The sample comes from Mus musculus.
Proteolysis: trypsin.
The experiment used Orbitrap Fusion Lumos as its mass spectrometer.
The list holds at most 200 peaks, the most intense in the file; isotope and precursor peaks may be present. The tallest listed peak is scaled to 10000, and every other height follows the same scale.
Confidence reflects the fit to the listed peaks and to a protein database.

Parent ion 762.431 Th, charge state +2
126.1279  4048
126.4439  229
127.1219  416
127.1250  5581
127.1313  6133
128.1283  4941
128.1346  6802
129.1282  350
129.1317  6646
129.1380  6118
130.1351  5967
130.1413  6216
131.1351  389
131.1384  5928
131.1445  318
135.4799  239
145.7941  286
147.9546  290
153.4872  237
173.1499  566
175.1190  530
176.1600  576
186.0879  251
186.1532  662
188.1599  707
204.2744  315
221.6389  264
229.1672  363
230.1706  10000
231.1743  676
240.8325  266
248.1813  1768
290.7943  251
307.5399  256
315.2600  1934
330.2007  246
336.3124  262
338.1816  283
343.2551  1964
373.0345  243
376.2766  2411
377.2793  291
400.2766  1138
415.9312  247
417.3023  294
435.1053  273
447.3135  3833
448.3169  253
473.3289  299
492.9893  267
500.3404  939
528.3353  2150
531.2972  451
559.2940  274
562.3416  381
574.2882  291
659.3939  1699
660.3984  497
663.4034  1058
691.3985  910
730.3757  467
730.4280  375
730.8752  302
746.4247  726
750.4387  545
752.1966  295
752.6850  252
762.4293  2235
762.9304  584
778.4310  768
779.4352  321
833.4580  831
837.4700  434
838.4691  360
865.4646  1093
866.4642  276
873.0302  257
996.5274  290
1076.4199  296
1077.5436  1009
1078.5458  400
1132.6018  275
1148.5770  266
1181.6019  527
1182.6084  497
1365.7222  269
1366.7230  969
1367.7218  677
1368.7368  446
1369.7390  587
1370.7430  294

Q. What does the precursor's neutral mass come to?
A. Subtract 1.00728 from the m/z and multiply the result by 2: 1522.847 Da.

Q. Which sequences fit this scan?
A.
1) [+229.1629]-LGQYSSPDAK[+229.1629] [very strong, 99%]

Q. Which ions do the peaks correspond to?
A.
ion	m/z
reporter ion	126.13
reporter ion	127.12
reporter ion	127.13
reporter ion	127.13
reporter ion	128.13
reporter ion	128.13
reporter ion	129.13
reporter ion	129.13
reporter ion	129.14
reporter ion	130.14
reporter ion	130.14
reporter ion	131.14
reporter ion	131.14
reporter ion	131.14
int. GQ	186.09
intact tag	230.17
intact tag isotope	231.17
a1	315.26
b1	343.26
y1	376.28
y1 isotope	377.28
b2	400.28
y2	447.31
y2 isotope	448.32
a3	500.34
b3	528.34
y3	562.34
y4	659.39
y4 isotope	660.40
a4	663.40
b4	691.40
y5	746.42
a5	750.44
precursor++	762.43
precursor++ isotope	762.93
b5	778.43
b5 isotope	779.44
y6	833.46
a6	837.47
a6 isotope	838.47
b6	865.46
b6 isotope	866.46
y7	996.53
b8	1077.54
b8 isotope	1078.55
b9	1148.58
y9	1181.60
y9 isotope	1182.61

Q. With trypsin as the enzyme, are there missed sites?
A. Zero missed sites.

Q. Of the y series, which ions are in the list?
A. y1, y2, y3, y4, y5, y6, y7 and y9.

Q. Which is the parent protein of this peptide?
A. Complement C4-A (C4a, A0AAQ4VMX2), residues 689 to 698 (shared; other genes: 4).